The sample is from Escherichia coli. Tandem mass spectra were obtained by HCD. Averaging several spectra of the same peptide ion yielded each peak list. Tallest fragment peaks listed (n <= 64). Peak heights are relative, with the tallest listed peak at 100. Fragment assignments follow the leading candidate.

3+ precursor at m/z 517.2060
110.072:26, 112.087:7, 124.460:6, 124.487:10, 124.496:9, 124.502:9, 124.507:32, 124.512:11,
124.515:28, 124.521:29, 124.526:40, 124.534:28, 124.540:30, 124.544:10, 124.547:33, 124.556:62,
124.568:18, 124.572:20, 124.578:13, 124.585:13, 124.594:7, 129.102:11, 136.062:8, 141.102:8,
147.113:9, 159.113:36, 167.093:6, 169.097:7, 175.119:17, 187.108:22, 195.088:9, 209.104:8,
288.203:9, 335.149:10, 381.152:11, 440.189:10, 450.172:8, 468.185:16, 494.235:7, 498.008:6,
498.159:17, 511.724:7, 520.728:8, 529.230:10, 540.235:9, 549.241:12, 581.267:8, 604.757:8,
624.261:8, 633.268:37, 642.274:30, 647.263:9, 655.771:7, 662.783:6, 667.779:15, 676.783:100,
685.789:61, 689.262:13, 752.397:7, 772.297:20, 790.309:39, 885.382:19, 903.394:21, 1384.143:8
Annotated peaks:
y1 175.119
y2 335.149
y4 529.230
y5 689.262
y6 790.309
y7 903.394
y8++ 520.728
y9++ 549.241
y11++ 642.274
y6-H2O 772.297
y7-H2O 885.382
y8-H2O++ 511.724
y9-H2O++ 540.235
y10-H2O++ 604.757
y11-H2O++ 633.268
y12-H3PO4++ 676.783
b2-H3PO4 169.097
GEGH internal 381.152
H immonium 110.072
R-NH3 immonium 112.087
Proposed peptides:
* VS(+79.97)GEGHITC(+57.02)GHC(+57.02)R (tentative)
* VSGEGHIT(+79.97)C(+57.02)GHC(+57.02)R (tentative)
From protein: L-threonine 3-dehydrogenase (tdh, P07913) | Residues: 85-97